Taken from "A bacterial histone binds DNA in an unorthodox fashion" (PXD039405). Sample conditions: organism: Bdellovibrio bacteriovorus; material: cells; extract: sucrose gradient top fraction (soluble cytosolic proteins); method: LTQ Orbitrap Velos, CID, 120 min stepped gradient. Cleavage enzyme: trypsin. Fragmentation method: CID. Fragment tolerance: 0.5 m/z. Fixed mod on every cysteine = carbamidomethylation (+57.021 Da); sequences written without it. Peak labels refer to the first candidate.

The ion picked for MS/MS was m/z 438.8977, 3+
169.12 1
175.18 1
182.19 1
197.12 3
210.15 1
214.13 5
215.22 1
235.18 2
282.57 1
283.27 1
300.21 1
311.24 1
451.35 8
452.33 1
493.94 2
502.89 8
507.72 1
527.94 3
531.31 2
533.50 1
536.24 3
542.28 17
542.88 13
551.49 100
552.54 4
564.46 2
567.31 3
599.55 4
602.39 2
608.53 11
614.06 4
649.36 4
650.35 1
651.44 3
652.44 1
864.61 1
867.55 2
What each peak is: y9++ 551.49 | y9-H2O++ 542.28 | y10++ 608.53 | y3 451.35 | y8++ 502.89 | b2 214.13 | y10-H2O++ 599.55 | y5 651.44 | b2-NH3 197.12 | y4 564.46 | y7 867.55 | y3 13C 452.33 | y5 13C 652.44
Match: VNPHTN[+0.9840]SLIYR
Chance of being right: 0.95
PTMs: deamidation on N6
Calculated monoisotopic mass: 1313.6728 Da
Share of listed intensity explained: 75%
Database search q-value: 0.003
Order not shown by the fragments: T5-N6, I9-R11